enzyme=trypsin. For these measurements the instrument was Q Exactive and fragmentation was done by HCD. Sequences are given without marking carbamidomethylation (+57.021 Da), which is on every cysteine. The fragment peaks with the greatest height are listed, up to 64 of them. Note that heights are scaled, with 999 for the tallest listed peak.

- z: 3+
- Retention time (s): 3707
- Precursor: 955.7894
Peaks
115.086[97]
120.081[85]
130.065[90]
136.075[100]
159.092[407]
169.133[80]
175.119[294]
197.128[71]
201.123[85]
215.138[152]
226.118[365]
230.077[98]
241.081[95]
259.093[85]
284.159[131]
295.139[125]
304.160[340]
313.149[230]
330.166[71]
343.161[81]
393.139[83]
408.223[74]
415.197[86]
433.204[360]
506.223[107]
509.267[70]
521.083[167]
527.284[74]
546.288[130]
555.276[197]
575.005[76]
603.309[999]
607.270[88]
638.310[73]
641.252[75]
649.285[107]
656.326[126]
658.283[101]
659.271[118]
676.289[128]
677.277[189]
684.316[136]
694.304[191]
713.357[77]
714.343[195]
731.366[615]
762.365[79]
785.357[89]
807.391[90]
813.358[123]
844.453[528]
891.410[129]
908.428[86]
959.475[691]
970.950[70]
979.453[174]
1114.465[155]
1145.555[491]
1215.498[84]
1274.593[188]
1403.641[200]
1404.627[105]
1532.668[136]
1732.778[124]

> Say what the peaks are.
  175.119 y1
  304.160 y2
  433.204 y3
  546.288 y4
  603.309 y5
  731.366 y6
  844.453 y7
  959.475 y8
  1145.555 y9
  1274.593 y10
  1403.641 y11
  1532.668 y12
  1732.778 y14
  979.453 y16^2
  694.304 b6
  807.391 b7
  908.428 b8
  415.197 y3-18
  713.357 y6-18
  714.343 y6-17
  970.950 y16-17^2
  284.159 b3-18
  676.289 b6-18
  677.277 b6-17
  891.410 b8-17
  197.128 int TI-18
  201.123 int SL
  215.138 int TI
  226.118 int PQ
  230.077 int DN
  241.081 int EE-18
  259.093 int EE
  295.139 int PQS-18
  313.149 int PQS
  330.166 int TID
  343.161 int IDN
  393.139 int DNY
  506.223 int IDNY
  555.276 int PQSLE
  684.316 int PQSLEE
  136.075 Imm-Y
  159.092 Imm-W

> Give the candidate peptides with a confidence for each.
STIDNYITPQSLEEEWDIQGLEER
Est. probability: 99%